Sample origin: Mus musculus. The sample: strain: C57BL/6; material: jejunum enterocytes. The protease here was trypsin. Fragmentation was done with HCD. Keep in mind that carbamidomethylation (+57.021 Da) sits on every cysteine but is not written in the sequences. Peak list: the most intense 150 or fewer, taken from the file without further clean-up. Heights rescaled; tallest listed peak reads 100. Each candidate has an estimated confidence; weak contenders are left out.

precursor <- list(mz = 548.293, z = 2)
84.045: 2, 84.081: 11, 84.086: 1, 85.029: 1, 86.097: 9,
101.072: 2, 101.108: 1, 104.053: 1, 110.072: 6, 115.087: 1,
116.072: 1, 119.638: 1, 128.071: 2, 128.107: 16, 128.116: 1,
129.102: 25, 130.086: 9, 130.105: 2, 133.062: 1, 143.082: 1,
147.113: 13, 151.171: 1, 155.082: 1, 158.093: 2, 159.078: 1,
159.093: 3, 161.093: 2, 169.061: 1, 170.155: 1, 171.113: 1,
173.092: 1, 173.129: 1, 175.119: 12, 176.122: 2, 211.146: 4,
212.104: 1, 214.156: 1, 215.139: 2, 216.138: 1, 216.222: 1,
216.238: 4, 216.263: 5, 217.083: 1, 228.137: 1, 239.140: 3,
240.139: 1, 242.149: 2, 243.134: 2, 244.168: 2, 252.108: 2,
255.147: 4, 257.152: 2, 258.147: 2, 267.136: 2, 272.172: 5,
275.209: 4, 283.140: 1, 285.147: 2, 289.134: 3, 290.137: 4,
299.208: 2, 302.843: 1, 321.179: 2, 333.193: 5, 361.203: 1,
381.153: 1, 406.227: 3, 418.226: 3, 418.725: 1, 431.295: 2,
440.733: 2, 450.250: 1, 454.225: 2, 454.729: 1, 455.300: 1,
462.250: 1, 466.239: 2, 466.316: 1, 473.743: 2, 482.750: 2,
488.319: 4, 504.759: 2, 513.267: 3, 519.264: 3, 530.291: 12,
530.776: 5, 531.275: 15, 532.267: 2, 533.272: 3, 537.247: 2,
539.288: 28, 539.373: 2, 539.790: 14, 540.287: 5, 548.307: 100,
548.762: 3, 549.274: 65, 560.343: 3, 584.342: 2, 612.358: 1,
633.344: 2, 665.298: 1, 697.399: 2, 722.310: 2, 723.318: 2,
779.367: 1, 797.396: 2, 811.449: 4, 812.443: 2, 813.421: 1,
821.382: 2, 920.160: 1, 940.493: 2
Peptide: (ac)-IENHEGVKK - probable
Modified residues: acetylation on the N-terminus; Cleavages seen: 8 of 8; Source protein: Pyruvate kinase PKLR (Pklr, P53657); Order not shown by the fragments: none
Matched peaks: 147.11 [y1] | 275.21 [y2] | 431.30 [y4] | 560.34 [y5] | 697.40 [y6] | 811.45 [y7] | 406.23 [y7^2+] | 940.49 [y8] | 285.15 [b2] | 665.30 [b5] | 722.31 [b6] | 821.38 [b7] | 129.10 [y1-H2O] | 130.09 [y1-NH3] | 267.14 [b2-H2O] | 466.24 [b8-H2O^2+] | 128.11 [a1] | 257.15 [a2] | 539.29 [precursor-H2O^2+] | 381.15 [internal ENH] | 84.05 [imm. E-H2O] | 84.08 [imm. K-NH3] | 86.10 [imm. L/I] | 101.11 [imm. K] | 110.07 [imm. H] | 130.11 [y1-H2O M+1] | 539.79 [precursor-H2O^2+ M+1] | 540.29 [precursor-H2O^2+ M+2] | 723.32 [b6 M+1]